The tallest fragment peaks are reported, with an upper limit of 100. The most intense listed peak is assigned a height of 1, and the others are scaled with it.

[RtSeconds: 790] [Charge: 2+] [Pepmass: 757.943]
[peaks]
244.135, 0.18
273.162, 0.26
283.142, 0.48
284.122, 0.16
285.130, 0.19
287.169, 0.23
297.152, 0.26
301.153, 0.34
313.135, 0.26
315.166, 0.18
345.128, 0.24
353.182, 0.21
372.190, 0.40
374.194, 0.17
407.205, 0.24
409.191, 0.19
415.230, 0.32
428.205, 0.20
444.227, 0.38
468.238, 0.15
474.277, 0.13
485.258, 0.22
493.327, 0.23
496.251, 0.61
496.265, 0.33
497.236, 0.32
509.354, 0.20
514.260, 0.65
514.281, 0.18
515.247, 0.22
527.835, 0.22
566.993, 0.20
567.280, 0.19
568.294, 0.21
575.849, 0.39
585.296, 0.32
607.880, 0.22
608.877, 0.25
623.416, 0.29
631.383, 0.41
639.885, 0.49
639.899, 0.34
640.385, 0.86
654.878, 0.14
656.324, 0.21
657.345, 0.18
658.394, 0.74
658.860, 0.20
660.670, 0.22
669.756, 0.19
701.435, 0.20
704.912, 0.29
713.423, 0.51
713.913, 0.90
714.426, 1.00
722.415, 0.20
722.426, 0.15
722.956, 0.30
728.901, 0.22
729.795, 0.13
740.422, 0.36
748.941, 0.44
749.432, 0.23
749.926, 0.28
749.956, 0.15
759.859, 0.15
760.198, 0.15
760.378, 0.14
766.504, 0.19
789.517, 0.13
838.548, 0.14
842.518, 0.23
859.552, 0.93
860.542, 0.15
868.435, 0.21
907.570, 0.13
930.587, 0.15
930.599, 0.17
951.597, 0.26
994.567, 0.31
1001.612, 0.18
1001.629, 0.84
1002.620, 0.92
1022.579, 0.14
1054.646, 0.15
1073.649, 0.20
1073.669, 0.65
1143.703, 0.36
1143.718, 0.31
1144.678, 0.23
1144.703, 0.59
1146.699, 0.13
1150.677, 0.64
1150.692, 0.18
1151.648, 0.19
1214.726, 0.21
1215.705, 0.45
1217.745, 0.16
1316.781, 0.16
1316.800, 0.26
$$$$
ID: AQTAAAAAPRIKKFA
ID confidence: 99%
Chemical formula: C68H115N21O18
Theoretical neutral mass: 1513.8729 Da
Bond coverage: 11 of 14
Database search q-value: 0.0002
Protein: Succinate dehydrogenase [ubiquinone] iron-sulfur subunit, mitochondrial (Sdhb, Q9CQA3)
Protein positions: 31-45
Residues the ladder does not order: P9-I11
Fragment annotation: 859.552 y7, 930.587 y8 +A, 1001.629 y9 +A, 1143.703 y11 +AA, 1214.726 y12 +A, 607.880 y12^2+, 658.394 y13^2+ +T, 722.426 y14^2+ +Q, 301.153 b3 +AQT, 372.190 b4 +A, 514.260 b6 +AA, 585.296 b7 +A, 656.324 b8 +A, 1022.579 b11 +PRI, 1150.677 b12 +K, 575.849 b12^2+, 639.885 b13^2+ +K, 713.423 b14^2+ +F, 842.518 y7-NH3, 713.913 y14-NH3^2+, 283.142 b3-H2O, 284.122 b3-NH3, 496.251 b6-H2O, 497.236 b6-NH3, 567.280 b7-H2O, 631.383 b13-NH3^2+, 704.912 b14-NH3^2+, 748.941 parent-H2O^2+, 749.432 parent-NH3^2+, 315.166 int. TAAA

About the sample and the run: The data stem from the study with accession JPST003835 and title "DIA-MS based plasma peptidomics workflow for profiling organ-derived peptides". Sampled organism(s): Mus musculus. Conditions of this sample: material: liver; extract: endogenous peptide extract. The analysis was done without digesting the sample with a protease. For these measurements the instrument was timsTOF HT.